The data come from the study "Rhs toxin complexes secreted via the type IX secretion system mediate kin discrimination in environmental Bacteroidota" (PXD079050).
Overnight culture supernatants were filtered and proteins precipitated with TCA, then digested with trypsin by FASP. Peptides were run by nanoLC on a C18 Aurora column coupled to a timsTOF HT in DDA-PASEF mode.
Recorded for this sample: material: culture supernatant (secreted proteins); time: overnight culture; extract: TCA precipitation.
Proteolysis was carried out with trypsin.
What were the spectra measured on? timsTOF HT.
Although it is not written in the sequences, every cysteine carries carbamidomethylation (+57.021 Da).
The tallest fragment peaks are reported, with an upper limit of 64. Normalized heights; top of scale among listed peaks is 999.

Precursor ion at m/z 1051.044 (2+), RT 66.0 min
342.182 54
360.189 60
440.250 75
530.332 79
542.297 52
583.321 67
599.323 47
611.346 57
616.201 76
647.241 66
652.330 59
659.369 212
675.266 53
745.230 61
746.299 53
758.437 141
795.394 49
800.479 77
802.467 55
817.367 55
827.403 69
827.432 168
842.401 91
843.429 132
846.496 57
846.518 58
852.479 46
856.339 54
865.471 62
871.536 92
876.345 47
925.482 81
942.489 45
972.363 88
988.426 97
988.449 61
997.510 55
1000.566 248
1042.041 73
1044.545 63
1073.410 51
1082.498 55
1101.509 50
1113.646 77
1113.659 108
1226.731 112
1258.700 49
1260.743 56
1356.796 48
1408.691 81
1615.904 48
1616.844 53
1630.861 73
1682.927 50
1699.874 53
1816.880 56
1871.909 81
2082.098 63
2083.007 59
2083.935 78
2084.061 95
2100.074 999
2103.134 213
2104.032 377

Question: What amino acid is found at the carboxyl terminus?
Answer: Arginine, i.e. R.

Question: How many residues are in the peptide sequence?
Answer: Residue count: 18.

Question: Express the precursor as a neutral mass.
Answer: 2100.073 Da, calculated as (m/z − 1.00728) × 2.

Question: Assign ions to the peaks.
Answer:
530.33  y4+
659.37  y5+ +E
758.44  y6+ +V
1000.57  y8+ +EL
1113.65  y9+ +L
1226.73  y10+ +L
675.27  b6+
746.30  b7+ +A
988.43  b9+ +EL
1101.51  b10+ +L
1042.04  p-H2O++

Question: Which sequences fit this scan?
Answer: VDMVDDAELLELVELELR [99%]